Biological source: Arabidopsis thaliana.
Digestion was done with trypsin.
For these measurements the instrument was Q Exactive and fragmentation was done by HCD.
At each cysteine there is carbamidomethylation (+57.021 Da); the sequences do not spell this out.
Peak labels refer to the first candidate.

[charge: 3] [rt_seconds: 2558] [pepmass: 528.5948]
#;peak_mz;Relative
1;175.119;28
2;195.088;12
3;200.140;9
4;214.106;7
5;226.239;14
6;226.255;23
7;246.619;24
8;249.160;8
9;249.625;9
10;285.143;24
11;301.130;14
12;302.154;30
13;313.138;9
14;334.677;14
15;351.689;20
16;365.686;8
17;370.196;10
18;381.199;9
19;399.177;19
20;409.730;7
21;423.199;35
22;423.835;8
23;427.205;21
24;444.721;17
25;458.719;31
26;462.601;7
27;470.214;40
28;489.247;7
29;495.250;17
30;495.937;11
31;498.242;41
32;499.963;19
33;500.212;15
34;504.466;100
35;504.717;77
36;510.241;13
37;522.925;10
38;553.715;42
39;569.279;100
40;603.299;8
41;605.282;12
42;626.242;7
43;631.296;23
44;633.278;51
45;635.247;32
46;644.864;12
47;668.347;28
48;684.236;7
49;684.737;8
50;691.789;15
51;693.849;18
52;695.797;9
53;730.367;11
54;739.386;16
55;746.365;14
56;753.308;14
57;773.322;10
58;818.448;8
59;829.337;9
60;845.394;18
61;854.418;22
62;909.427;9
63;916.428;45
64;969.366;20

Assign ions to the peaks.
y1 (175.119), y3 (427.205), y3^2+ (214.106), y4 (498.242), y4^2+ (249.625), y5 (569.279), y5^2+ (285.143), y6 (668.347), y6^2+ (334.677), y7 (739.386), y7^2+ (370.196), y8 (854.418), b5 (631.296), b6 (730.367), b6^2+ (365.686), b7 (845.394), b7^2+ (423.199), b8 (916.428), b8^2+ (458.719), b8-H3PO4 (818.448), b8-H3PO4^2+ (409.730), a5 (603.299), precursor-H3PO4^3+ (495.937)

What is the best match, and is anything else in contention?
PRS[Phospho]PLVDAVAAHDR [0.99]

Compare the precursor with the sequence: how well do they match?
Theory gives m/z 528.5945; the error is then +0.5 ppm.

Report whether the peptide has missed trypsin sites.
1, after R2.

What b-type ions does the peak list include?
b5, b6, b7 and b8.